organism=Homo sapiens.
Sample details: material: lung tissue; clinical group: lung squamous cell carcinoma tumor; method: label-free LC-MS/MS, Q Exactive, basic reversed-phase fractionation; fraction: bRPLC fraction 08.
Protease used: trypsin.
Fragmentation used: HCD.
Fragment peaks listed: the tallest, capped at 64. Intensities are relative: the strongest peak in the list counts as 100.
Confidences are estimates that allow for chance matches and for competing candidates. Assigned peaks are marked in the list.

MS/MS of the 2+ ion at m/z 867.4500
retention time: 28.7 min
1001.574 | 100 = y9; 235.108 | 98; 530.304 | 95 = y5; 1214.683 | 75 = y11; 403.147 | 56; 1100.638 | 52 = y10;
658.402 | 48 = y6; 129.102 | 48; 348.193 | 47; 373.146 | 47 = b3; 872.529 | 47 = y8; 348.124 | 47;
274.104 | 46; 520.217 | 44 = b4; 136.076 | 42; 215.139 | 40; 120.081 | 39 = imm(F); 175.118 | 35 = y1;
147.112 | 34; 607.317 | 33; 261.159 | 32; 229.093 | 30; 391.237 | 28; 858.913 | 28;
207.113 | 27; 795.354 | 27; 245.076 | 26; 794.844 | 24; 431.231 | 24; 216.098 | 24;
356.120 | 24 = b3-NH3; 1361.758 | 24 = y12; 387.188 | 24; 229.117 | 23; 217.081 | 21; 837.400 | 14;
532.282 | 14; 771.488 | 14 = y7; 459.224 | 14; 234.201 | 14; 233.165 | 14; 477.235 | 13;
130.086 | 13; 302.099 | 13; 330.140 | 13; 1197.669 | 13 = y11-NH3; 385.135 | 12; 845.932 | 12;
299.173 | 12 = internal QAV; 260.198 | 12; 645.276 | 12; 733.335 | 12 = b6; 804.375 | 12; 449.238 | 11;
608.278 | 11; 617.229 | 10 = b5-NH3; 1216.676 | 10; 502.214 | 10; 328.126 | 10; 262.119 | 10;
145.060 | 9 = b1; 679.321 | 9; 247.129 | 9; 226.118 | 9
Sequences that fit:
1) [Carbamyl]-TNNFNVETLKGQAVR (0.99)
Mods: carbamylation on the N-terminus; Chemical formula: C73H120N24O25; Calculated monoisotopic mass: 1732.8856 Da; Mass error: -0.1 ppm; Matched intensity: 39%; Bond coverage: 10 of 14; Order taken from the database: G11-V14